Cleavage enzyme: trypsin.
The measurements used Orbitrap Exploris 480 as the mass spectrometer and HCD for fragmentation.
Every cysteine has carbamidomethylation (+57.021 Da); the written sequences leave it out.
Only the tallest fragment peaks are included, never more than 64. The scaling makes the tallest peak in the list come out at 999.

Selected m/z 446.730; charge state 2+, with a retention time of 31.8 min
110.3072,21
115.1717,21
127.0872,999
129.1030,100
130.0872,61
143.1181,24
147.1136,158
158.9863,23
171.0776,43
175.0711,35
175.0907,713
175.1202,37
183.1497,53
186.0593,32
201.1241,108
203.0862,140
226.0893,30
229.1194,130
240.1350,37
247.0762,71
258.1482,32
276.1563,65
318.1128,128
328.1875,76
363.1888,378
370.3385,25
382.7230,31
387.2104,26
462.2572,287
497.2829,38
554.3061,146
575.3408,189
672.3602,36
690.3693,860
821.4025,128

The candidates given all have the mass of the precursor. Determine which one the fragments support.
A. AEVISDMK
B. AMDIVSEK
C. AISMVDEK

Pick B, AMDIVSEK. Matched b and y ions stand at 2 for A, 9 for B and 3 for C.

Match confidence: secure, 99%
Fragment assignments:
129.1030,y1-H2O
130.0872,y1-NH3
147.1136,y1
175.0907,a2
201.1241,int. DI-CO
203.0862,b2
229.1194,int. DI
247.0762,int. MD
258.1482,y2-H2O
276.1563,y2
318.1128,b3
328.1875,int. DIV
363.1888,y3
462.2572,y4
575.3408,y5
672.3602,y6-H2O
690.3693,y6
821.4025,y7